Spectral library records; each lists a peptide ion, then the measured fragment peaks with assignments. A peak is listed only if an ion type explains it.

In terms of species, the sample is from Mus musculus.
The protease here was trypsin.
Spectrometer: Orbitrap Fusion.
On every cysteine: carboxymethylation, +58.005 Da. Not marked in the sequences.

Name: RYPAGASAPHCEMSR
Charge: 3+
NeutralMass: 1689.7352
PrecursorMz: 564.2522
mz: [175.118,207.125,235.119,245.128,262.153,343.175,410.658,459.184,504.755,522.235,545.284,558.250,616.319,683.247,685.340,703.349,746.393,774.388,820.303,917.360]
abundance: [26,10,19,7,15,18,41,97,14,21,24,19,32,91,24,60,78,100,53,84]
ion: ["y(1)","int. PH-CO","int. PH","y(2)-NH3","y(2)","b(7)-H2O++","y(6)++","y(7)++","b(10)++","y(4)","b(5)","parent-H2O+++","b(6)","y(5)","b(7)-H2O","b(7)","a(8)","b(8)","y(6)","y(7)"]
Assignment confidence: 99%

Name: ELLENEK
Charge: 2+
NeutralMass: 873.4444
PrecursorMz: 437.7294
mz: [102.055,129.103,130.087,147.113,215.140,243.136,258.147,276.158,357.180,373.176,390.202,501.235,519.247,632.332,745.418]
abundance: [80,67,16,28,100,27,11,11,9,9,29,12,21,64,16]
ion: ["a(1)","y(1)-H2O","y(1)-NH3","y(1)","a(2)","b(2)","y(2)-H2O","y(2)","int. LEN","y(3)-NH3","y(3)","y(4)-H2O","y(4)","y(5)","y(6)"]
Assignment confidence: 99%

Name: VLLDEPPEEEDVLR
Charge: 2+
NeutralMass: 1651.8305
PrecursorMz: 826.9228
mz: [175.120,185.166,201.124,213.161,227.103,229.121,245.077,326.248,342.207,344.149,358.164,387.274,441.273,457.235,471.249,493.748,542.275,570.311,631.341,760.384,889.439,986.489,1083.542,1194.572,1212.585,1309.600,1327.614,1440.710]
abundance: [4,15,3,25,2,6,4,3,4,9,6,6,4,8,5,8,55,3,3,6,3,24,100,5,12,3,21,9]
ion: ["y(1)","a(2)","int. LD-CO","b(2)","int. EP","int. LD","int. DE","b(3)","int. LLD","int. EDV","int. LDE","y(3)","b(4)","int. EDVL","int. LLDE","y(8)++","y(9)++","b(5)","y(5)","y(6)","y(7)","y(8)","y(9)","y(10)-H2O","y(10)","y(11)-H2O","y(11)","y(12)"]
Assignment confidence: 99%

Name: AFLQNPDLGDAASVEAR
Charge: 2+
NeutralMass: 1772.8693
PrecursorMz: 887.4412
mz: [175.119,191.119,213.088,219.114,242.151,243.109,246.156,332.199,356.195,375.200,389.221,460.260,474.270,557.275,561.304,574.302,600.801,632.341,703.378,712.842,713.343,769.359,818.404,875.428,878.932,988.511,1103.535,1182.585,1200.594,1297.614,1314.639,1425.675,1442.702]
abundance: [3,8,2,20,10,7,5,10,8,6,4,4,4,6,7,6,7,5,18,4,4,3,6,34,2,20,10,2,100,3,33,5,5]
ion: ["y(1)","a(2)","int. PD","b(2)","int. LQ","int. QN","y(2)","b(3)","int. LQN","y(3)","int. FLQ","b(4)","y(4)","b(5)-NH3","y(5)","b(5)","y(12)++","y(6)","y(7)","y(14)-H2O++","y(14)-NH3++","b(7)-NH3","y(8)","y(9)","parent-NH3++","y(10)","y(11)","y(12)-H2O","y(12)","y(13)-NH3","y(13)","y(14)-NH3","y(14)"]
Assignment confidence: 99%

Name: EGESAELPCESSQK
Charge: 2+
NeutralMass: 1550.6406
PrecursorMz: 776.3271
mz: [169.062,187.072,201.089,217.082,288.122,298.105,316.116,385.139,449.238,456.175,585.222,836.353,949.441,1078.480,1149.514,1236.542]
abundance: [5,6,5,6,7,8,5,6,6,6,10,100,24,23,9,6]
ion: ["b(2)-H2O","b(2)","int. AE","int. ES","a(3)","b(3)-H2O","b(3)","b(4)-H2O","y(4)","b(5)-H2O","b(6)-H2O","y(7)","y(8)","y(9)","y(10)","y(11)"]
Assignment confidence: 99%